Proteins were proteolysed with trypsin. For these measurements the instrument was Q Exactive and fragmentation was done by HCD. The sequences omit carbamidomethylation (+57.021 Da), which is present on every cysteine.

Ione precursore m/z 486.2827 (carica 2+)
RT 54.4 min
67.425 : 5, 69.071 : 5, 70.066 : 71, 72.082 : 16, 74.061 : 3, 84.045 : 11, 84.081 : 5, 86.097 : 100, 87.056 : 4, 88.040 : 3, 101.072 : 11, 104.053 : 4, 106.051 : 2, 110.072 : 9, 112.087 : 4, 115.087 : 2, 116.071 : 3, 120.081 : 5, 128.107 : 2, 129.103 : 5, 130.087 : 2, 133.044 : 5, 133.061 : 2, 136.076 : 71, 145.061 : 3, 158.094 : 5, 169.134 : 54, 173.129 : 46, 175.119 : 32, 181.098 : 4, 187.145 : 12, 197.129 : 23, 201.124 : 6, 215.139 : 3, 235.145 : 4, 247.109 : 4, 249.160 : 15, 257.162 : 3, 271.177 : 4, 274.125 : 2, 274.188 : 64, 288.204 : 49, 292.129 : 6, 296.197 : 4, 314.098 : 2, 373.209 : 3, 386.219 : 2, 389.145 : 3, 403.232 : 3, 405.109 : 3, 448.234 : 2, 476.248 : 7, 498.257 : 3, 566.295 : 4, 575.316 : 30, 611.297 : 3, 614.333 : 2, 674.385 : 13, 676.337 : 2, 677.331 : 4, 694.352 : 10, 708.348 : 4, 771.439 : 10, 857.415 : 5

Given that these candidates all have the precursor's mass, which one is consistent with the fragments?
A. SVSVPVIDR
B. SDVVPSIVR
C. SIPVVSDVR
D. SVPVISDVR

C, peptide SIPVVSDVR. The matched b and y ions number 3 for A, 3 for B, 8 for C and 3 for D.

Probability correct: 0.99
Peak annotations: 70.066 [Imm-P] | 72.082 [Imm-V] | 86.097 [Imm-L/I] | 88.040 [Imm-D] | 112.087 [Imm-R-NH3] | 158.094 [y1-NH3] | 169.134 [int(PV-CO)] | 173.129 [a2] | 175.119 [y1] | 197.129 [int(PV)] | 201.124 [b2] | 257.162 [y2-NH3] | 274.188 [y2] | 296.197 [int(PVV)] | 386.219 [y7²⁺] | 476.248 [y4] | 498.257 [int(PVVSD)] | 575.316 [y5] | 674.385 [y6] | 771.439 [y7]